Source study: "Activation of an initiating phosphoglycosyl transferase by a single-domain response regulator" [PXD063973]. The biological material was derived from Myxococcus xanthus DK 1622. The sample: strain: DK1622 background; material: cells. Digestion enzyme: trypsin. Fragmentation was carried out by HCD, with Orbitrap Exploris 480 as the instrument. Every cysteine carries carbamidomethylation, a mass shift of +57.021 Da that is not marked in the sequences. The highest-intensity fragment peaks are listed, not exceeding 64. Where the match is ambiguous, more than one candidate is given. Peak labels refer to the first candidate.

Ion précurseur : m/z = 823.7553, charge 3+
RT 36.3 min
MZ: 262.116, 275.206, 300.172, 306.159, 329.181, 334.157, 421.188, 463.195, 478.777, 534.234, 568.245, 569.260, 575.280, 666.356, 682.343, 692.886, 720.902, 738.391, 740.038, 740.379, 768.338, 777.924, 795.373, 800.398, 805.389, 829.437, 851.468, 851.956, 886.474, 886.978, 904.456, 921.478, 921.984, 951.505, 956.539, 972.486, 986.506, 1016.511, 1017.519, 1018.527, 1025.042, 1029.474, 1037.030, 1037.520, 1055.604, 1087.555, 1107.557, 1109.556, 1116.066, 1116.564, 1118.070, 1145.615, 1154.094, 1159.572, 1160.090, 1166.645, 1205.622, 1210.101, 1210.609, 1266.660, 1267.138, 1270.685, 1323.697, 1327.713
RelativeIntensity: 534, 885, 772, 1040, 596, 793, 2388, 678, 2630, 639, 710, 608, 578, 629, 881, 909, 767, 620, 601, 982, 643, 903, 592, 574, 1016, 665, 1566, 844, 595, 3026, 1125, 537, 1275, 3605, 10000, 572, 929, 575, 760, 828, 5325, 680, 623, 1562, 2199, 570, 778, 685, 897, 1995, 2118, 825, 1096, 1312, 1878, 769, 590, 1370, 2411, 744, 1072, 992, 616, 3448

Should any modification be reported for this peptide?
No reportable modification.

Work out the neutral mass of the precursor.
Neutral mass: 2468.244 Da; formula: (m/z − 1.00728) × 3.

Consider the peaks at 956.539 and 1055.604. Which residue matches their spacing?
The gap equals 99.065 and corresponds to valine (V), which has a residue mass of 99.068.

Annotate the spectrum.
y(2) +KK 275.21
y(8) 956.54
y(8)(2+) 478.78
y(9) +V 1055.60
y(11) +SQ 1270.69
y(12) +G 1327.71
y(13)(2+) +L 720.90
y(14)(2+) +N 777.92
y(15)(2+) +F 851.47
y(16)(2+) +A 886.98
y(17)(2+) +E 951.51
y(18)(2+) +F 1025.04
y(19)(2+) +W 1118.07
b(3) +YAW 421.19
b(4) +F 568.25
b(6) +EA 768.34
y(10)-NH3 1166.65
y(18)-NH3(2+) 1016.51
y(19)-NH3(2+) 1109.56
internal FN 262.12
internal WF-CO 306.16
internal WF 334.16
internal WFE 463.20
internal AWFE 534.23

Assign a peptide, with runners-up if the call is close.
YAWFEAFNLGSQVPNEDLIKK (near certain)

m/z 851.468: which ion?
That peak, m/z 851.468, is y(15)(2+): the last 15 residues (FNLGSQVPNEDLIKK), charge 2+.